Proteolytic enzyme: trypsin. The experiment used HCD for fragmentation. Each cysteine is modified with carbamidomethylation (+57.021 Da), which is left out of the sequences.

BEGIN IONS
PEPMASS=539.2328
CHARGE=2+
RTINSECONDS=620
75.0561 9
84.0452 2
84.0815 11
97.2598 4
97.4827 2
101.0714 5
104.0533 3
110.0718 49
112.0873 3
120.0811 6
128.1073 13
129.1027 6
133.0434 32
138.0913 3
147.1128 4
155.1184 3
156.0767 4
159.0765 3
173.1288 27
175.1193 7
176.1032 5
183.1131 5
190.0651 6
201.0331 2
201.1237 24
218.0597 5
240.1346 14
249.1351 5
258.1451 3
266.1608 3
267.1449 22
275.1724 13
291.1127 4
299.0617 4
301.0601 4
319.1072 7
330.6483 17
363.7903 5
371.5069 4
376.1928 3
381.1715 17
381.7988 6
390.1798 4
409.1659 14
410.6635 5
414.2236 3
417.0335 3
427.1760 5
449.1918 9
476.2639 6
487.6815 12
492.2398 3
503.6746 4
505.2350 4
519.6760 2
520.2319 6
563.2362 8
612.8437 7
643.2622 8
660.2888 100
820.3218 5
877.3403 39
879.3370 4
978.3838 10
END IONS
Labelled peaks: 660.2888 = y(6); 877.3403 = y(8); 133.0434 = immonium C(cam); 173.1288 = a(2); 201.1237 = b(2); 330.6483 = y(6)++; 240.1346 = b(3)-H2O; 978.3838 = y(9); 449.1918 = y(4); 563.2362 = y(5); 643.2622 = y(6)-NH3; 175.1193 = y(1); 319.1072 = int. TGC; 190.0651 = int. GC-CO; 218.0597 = int. GC; 183.1131 = b(2)-H2O; 820.3218 = y(7); 410.6635 = y(7)++; 258.1451 = b(3); 112.0873 = immonium R-NH3; 159.0765 = int. TG
Top candidate: VTGCPNGCGR
Estimated confidence: 99%
Mods: only the fixed ones
Theoretical neutral mass: 1076.4491 Da
Mass error: +1.8 ppm
Matched intensity: 53%
Cleavages seen: 7 of 9
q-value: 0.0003